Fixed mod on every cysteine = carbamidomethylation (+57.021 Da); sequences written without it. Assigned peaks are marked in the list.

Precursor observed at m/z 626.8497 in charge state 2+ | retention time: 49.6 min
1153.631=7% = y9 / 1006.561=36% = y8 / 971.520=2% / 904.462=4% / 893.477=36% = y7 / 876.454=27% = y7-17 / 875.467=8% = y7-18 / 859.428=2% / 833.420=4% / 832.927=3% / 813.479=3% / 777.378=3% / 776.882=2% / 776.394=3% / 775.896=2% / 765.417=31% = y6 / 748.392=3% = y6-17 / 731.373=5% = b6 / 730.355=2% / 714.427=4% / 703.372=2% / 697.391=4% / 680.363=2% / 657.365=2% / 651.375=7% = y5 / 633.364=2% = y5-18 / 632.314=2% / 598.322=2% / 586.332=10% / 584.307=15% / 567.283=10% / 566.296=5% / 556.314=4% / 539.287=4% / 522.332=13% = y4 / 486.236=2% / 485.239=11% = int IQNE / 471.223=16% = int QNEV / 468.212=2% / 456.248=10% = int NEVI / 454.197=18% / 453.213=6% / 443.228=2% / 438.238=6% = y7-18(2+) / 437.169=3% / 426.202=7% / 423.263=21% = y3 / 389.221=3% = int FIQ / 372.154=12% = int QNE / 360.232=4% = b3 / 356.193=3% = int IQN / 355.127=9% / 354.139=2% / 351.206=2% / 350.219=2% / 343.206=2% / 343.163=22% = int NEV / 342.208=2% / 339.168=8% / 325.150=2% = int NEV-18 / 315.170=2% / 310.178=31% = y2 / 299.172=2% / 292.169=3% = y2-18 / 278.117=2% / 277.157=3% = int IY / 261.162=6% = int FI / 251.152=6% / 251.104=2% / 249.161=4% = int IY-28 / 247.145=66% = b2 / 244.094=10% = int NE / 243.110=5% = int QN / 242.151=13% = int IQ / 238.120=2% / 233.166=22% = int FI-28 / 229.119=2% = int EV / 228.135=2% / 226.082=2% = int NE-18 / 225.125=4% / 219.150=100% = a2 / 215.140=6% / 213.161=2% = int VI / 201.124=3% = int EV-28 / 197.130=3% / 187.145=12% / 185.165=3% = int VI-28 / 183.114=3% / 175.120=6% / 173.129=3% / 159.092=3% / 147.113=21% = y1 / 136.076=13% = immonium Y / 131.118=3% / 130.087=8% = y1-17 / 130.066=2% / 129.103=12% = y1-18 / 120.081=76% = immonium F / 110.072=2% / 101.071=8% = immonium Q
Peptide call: VFIQNEVIYK - 99%
Modified residues: none | Monoisotopic mass: 1251.6863 Da | Precursor error: -1.2 ppm | Share of listed intensity explained: 75% | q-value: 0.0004 | Protein match: C4b-binding protein alpha chain isoform X1 (C4BPA, A0A6J2ESF8) | Location: 475-484 | Species: Zalophus californianus | Measured neutral mass: 1251.685 Da

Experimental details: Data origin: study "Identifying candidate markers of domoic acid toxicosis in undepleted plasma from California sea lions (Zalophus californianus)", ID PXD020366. Taxonomy: Zalophus californianus. Experimental condition: material: plasma, undepleted. The protein sample was treated with trypsin for digestion. Which instrument? Orbitrap Fusion Lumos.